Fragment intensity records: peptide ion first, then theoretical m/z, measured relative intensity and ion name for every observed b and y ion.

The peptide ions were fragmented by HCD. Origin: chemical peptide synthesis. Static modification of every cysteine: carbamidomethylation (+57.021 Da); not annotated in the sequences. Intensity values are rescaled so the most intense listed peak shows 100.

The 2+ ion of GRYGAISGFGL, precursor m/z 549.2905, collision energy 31
132.102	39	y1
189.123	74	y2
214.130	5	b2
336.192	12	y3
381.698	4	b8++
455.233	3	b9++
480.245	6	y5
505.252	16	b5
618.336	32	b6
705.368	22	b7
762.389	100	b8
909.458	70	b9
966.479	55	b10

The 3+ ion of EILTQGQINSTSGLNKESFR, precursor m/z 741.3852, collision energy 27
175.119	1	y1
243.134	35	b2
356.218	8	b3
409.219	3	y3
457.266	4	b4
475.756	1	y8++
519.272	2	y9++
538.262	2	y4
569.796	2	y10++
585.324	1	b5
613.312	5	y11++
666.357	1	y5
670.334	17	y12++
726.876	19	y13++
780.400	3	y6
790.905	11	y14++
819.416	100	y15++
883.445	43	y16++
907.468	1	b17++
933.969	68	y17++
950.505	3	y8
990.511	44	y18++
1037.537	4	y9
1138.585	2	y10
1225.617	3	y11
1339.660	4	y12
1452.744	2	y13

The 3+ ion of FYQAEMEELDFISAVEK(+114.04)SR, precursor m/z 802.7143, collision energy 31
175.119	4	y1
262.151	7	y2
311.139	13	b2
366.704	7	y5++
439.198	11	b3
445.738	7	y7++
502.280	6	y8++
504.289	15	y3
510.235	7	b4
633.331	33	y4
639.277	11	b5
732.400	36	y5
770.318	5	b6
803.437	100	y6
884.433	5	y14++
890.469	100	y7
899.360	6	b7
1003.553	23	y8
1028.403	10	b8
1141.487	6	b9
1150.621	10	y9
1256.514	17	b10
1265.648	9	y10
1403.582	7	b11

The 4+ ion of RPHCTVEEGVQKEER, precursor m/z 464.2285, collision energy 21
175.119	1	y1
196.114	3	b3++
254.161	41	b2
276.129	4	b4++
281.153	2	y4++
304.162	3	y2
326.653	4	b5++
345.182	2	y5++
376.187	4	b6++
391.220	5	b3
423.227	5	y7++
433.204	3	y3
440.708	2	b7++
487.749	3	y8++
488.565	7	y12+++
505.230	2	b8++
517.584	3	b13+++
533.740	6	b9++
534.251	100	y13+++
552.270	12	y9++
561.299	4	y4
583.275	2	b10++
601.804	9	y10++
652.328	10	y11++
689.358	2	y5
732.343	5	y12++

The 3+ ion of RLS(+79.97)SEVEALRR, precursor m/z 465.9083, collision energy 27
175.119	50	y1
222.656	2	y3++
258.174	95	y4++
270.192	30	b2
322.696	11	y5++
331.220	6	y2
372.230	100	y6++
436.751	8	y7++
437.191	3	b3
444.304	9	y3
480.267	98	y8++
515.341	9	y4
563.766	12	y9++
611.303	24	b10++
644.384	12	y5
653.265	36	b5
752.334	17	b6
881.376	14	b7

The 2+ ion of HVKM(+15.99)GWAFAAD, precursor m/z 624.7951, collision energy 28
134.045	8	y1
205.082	32	y2
237.135	44	b2
276.119	16	y3
365.230	3	b3
378.187	4	b6++
413.705	24	b7++
423.187	14	y4
487.239	54	b8++
494.225	5	y5
522.758	100	b9++
558.276	68	b10++
569.286	4	b5
755.366	15	b6
826.403	28	b7
973.471	15	b8
1012.456	23	y9
1044.508	12	b9
1111.524	7	y10

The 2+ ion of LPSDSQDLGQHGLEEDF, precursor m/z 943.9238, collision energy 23
166.086	4	y1
211.144	7	b2
281.113	4	y2
298.176	6	b3
410.156	5	y3
413.203	14	b4
500.235	5	b5
539.198	7	y4
618.286	5	b12++
628.294	6	b6
652.282	2	y5
674.828	9	b13++
709.304	7	y6
739.350	33	b14++
743.321	23	b7
803.871	47	b15++
838.855	7	y15++
846.363	15	y7
856.405	12	b8
861.384	100	b16++
887.382	83	y16++
913.426	3	b9
974.421	2	y8
1031.443	23	y9
1041.485	7	b10
1144.527	17	y10
1178.544	12	b11
1235.565	3	b12
1259.554	8	y11
1348.649	8	b13
1387.612	2	y12
1474.645	8	y13
1477.692	3	b14
1589.671	3	y14
1676.703	7	y15

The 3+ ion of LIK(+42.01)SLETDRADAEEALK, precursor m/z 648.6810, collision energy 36
147.113	42	y1
227.175	15	b2
260.197	27	y2
331.234	17	y3
397.281	7	b3
460.277	9	y4
501.764	4	y9++
609.802	9	y11++
660.356	9	y6
674.323	12	y12++
730.865	25	y13++
774.381	100	y14++
859.434	91	y15++
915.976	11	y16++
1002.521	3	y9
1218.596	5	y11

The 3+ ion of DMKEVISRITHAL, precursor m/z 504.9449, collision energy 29
132.102	38	y1
203.139	33	y2
247.075	5	b2
340.198	10	y3
455.777	10	y8++
554.330	5	y5
569.833	76	y10++
587.318	14	b10++
603.281	5	b5
633.880	100	y11++
655.848	71	b11++
691.366	19	b12++
699.400	5	y12++
797.463	5	y7

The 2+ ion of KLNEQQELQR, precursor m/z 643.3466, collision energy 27
175.119	25	y1
242.186	21	b2
303.178	15	y2
356.229	8	b3
416.262	22	y3
435.719	1	b7++
465.736	1	y7++
485.272	14	b4
522.757	7	y8++
545.304	19	y4
556.291	2	b9++
579.299	15	y9++
613.330	7	b5
673.363	30	y5
741.389	4	b6
801.421	41	y6
870.432	11	b7
930.464	28	y7
983.516	8	b8
1044.507	100	y8
1111.574	10	b9
1157.591	53	y9

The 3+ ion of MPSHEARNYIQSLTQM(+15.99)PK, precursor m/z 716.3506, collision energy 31
147.113	38	y1
229.101	12	b2
244.166	100	y2
316.133	12	b3
391.201	19	y3
543.743	69	b9++
600.285	44	b10++
620.307	38	y5
664.314	19	b11++
764.372	12	b13++
783.409	31	y13++
814.896	12	b14++
820.423	56	y7
847.930	31	y14++
916.460	38	y15++
948.482	44	y8
959.976	62	y16++
1008.502	38	y17++

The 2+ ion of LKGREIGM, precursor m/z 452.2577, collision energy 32
150.058	14	y1
207.080	7	y2
242.186	1	b2
292.679	2	b5++
349.221	1	b6++
377.732	1	b7++
395.716	25	y7++
455.309	1	b4
584.352	7	b5
605.308	1	y5
662.329	100	y6
697.436	4	b6
754.457	6	b7
790.424	31	y7